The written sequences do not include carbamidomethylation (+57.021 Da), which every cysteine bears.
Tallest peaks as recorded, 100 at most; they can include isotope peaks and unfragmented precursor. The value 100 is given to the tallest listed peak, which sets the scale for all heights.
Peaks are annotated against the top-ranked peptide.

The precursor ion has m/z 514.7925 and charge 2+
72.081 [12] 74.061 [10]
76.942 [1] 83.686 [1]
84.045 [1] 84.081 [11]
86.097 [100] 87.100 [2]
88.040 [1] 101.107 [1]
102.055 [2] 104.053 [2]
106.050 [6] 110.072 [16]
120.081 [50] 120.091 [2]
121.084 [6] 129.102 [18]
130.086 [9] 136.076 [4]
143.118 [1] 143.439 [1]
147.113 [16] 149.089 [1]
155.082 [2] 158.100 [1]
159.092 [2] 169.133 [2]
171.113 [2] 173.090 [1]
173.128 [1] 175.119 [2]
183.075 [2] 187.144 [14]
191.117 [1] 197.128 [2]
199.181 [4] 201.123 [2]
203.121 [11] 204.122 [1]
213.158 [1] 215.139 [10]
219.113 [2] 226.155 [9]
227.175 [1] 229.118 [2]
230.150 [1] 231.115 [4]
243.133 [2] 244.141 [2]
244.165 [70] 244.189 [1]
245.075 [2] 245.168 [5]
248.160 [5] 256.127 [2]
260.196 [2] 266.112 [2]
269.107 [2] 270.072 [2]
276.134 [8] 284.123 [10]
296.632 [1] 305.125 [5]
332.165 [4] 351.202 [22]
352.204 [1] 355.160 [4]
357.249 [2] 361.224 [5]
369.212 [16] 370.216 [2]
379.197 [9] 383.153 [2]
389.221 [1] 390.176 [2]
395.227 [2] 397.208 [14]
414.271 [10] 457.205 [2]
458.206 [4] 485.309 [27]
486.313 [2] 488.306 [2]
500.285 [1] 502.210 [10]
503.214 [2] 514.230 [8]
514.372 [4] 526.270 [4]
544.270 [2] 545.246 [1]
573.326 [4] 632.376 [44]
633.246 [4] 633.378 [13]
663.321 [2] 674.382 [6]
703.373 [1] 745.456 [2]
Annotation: 147.113 y(1) +K; 244.165 y(2) +P; 357.249 y(3) +L; 414.271 y(4) +G; 485.309 y(5) +A; 632.376 y(6) +F; 745.456 y(7) +I; 183.075 b(2) +[-17.0265]-QA; 284.123 b(3) +T; 397.208 b(4) +I; 544.270 b(5) +F; 129.102 y(1)-H2O; 130.086 y(1)-NH3; 226.155 y(2)-H2O; 266.112 b(3)-H2O; 379.197 b(4)-H2O; 526.270 b(5)-H2O; 84.045 a(1); 155.082 a(2); 256.127 a(3); 369.212 a(4); 143.118 int(GL-CO); 171.113 int(GL); 173.090 int(AT); 187.144 int(TI-CO); 191.117 int(FA-CO); 197.128 int(TI-H2O); 215.139 int(TI); 219.113 int(FA); 276.134 int(FAG); 74.061 immonium T; 84.081 immonium K-NH3; 86.097 immonium L/I; 101.107 immonium K; 120.081 immonium F; 87.100 immonium L/I isotope; 121.084 immonium F isotope; 245.168 y(2) isotope; 370.216 a(4) isotope; 486.313 y(5) isotope; 633.378 y(6) isotope
Sequences that fit: {"[-17.0265]-QATIFAGLPK": "confident"}
Matched intensity: 71%
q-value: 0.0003
Protein: acetyl-CoA C-acetyltransferase (PSYICH_LOCUS9328, A0A9P0CYT3)
Residues whose order the peaks leave open: Q1-A2

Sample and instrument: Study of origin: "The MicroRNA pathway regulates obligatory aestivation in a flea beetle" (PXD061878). The analysed material came from Psylliodes chrysocephalus. Experimental condition: material: whole body, adult females (pool of 4). Enzyme: trypsin. MS2 spectra: HCD, acquired on Q Exactive.